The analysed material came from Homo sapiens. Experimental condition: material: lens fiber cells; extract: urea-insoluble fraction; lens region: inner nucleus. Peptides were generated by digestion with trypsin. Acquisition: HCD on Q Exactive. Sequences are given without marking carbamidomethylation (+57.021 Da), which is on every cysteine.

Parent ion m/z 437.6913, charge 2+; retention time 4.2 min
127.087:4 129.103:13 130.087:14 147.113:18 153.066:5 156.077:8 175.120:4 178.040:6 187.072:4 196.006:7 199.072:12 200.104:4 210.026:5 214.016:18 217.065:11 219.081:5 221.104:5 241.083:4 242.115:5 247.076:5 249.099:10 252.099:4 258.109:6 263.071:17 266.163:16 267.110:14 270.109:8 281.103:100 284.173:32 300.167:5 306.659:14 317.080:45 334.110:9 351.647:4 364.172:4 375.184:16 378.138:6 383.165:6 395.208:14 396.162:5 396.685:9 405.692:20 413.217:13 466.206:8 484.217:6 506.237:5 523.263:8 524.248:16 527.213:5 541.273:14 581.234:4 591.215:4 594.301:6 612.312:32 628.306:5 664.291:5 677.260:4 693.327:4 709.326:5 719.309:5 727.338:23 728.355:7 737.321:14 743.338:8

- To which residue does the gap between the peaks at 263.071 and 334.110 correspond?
  The gap amounts to 71.039; the matching residue is alanine (A) at residue mass 71.037.

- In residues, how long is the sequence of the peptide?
  The peptide has 7 residues.

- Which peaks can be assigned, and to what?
  y1 147.113
y2 284.173
y3 413.217
y4 541.273
y5 612.312
y5^2 306.659
y6 727.338
y6^2 364.172
b2 263.071
b3 334.110
b5 591.215
y1-H2O 129.103
y1-NH3 130.087
y2-H2O 266.163
y3-H2O 395.208
y4-H2O 523.263
y4-NH3 524.248
y5-H2O 594.301
y6-H2O 709.326
b2-CH4SO 199.072
b3-CH4SO 270.109
b5-CH4SO 527.213
parent-CH4SO^2 405.692
int(AQEH) 466.206

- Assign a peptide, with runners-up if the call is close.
  M(+15.99)DAQEHK [very high]

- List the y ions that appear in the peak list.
  y1, y2, y3, y4, y5 and y6.

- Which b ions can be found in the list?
  b2, b3 and b5.

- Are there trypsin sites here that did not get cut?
  There are none.